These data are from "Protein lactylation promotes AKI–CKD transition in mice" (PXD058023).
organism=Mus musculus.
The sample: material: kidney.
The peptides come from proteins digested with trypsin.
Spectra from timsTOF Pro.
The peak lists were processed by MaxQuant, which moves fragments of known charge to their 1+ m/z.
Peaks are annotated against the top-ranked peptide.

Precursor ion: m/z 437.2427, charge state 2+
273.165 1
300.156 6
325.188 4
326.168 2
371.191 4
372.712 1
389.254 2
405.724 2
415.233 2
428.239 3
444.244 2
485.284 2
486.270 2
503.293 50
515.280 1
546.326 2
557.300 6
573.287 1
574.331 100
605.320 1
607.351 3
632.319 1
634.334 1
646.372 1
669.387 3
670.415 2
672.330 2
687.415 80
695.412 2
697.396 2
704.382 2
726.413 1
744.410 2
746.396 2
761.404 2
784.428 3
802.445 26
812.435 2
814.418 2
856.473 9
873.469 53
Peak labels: 389.254 = y2 +K[hydroxyisobutyryl]R, 503.293 = y3 +N, 574.331 = y4 +A, 687.415 = y5 +L, 802.445 = y6 +D, 300.156 = b3 +ADL, 371.191 = b4 +A, 485.284 = y3-H2O, 486.270 = y3-NH3, 557.300 = y4-NH3, 784.428 = y6-H2O, 428.239 = precursor-H2O 2+
Putative peptide: ADLANK[hydroxyisobutyryl]R - high
Mods: hydroxyisobutyrylation on K6; Molecular formula: C36H64N12O13; Error: -0.8 ppm; Intensity explained: 72%; Bond coverage: 5 of 6; Residues the ladder does not order: K6-R7